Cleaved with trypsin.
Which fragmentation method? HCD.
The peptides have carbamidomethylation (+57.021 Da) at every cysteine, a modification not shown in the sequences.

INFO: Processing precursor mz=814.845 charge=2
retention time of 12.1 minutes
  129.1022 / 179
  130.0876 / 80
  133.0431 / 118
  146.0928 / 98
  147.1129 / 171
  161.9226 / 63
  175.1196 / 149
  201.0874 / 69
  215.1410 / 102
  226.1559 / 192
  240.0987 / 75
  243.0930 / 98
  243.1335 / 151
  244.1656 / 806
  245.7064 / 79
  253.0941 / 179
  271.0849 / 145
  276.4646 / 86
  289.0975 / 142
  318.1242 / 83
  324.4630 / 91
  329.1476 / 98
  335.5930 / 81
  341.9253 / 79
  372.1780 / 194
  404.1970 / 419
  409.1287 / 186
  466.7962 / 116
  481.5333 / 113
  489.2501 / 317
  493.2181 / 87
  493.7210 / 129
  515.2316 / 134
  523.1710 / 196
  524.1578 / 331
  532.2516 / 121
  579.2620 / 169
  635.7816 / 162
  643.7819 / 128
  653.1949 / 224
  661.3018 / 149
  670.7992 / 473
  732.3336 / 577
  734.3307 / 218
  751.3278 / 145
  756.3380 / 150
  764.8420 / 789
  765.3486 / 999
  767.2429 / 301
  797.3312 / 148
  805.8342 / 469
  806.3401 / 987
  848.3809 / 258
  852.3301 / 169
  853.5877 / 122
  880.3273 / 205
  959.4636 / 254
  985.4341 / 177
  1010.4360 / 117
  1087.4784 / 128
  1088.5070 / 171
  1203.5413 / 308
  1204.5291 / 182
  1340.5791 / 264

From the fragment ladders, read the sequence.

The neutral mass is 1627.675 Da for the 2+ precursor at m/z 814.845.

Reading the y ions from the C-terminus, with water plus a proton (19.018) as the start:
y1 147.1129: +128.0951 = K
y2 244.1656: +97.0527 = P
y3 404.1970: +160.0314 = C(+57.02)
y4 532.2516: +128.0546 = Q
y5 661.3018: +129.0502 = E
y6 732.3336: +71.0318 = A
y8 959.4636: +227.1300 = a gap that fits A + R, or L/I + N, or Q + V (order open)
y9 1088.5070: +129.0434 = E
y10 1203.5413: +115.0343 = D
Subtract the last y ion from the whole peptide (MH+): 425.14 = a gap that this step does not resolve

Together the steps give <gap 425.14>DE<gap 227.1300>AEQCPK, with each open stretch written as its mass.

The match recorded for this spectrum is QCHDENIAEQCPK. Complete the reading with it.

QC(+57.02)H weighs 425.148, for the gap of 425.14.
NI weighs 227.127, for the gap of 227.1300.
Total: 1627.672 Da calculated, 1627.675 Da from the precursor.

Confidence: almost certain, 99%
Ions assigned: 147.1129 is y1, 244.1656 is y2, 404.1970 is y3, 532.2516 is y4, 661.3018 is y5, 732.3336 is y6, 959.4636 is y8, 1088.5070 is y9, 1203.5413 is y10, 1340.5791 is y11, 670.7992 is y11^2, 289.0975 is b2, 129.1022 is y1-18, 130.0876 is y1-17, 226.1559 is y2-18, 515.2316 is y4-17, 271.0849 is b2-18, 409.1287 is b3-17, 523.1710 is b4-18, 524.1578 is b4-17, 653.1949 is b5-17, 767.2429 is b6-17, 880.3273 is b7-17, 805.8342 is p-18^2, 806.3401 is p-17^2, 201.0874 is internal-AE, 253.0941 is internal-HD, 329.1476 is internal-AEQ, 133.0431 is imm(C(cam))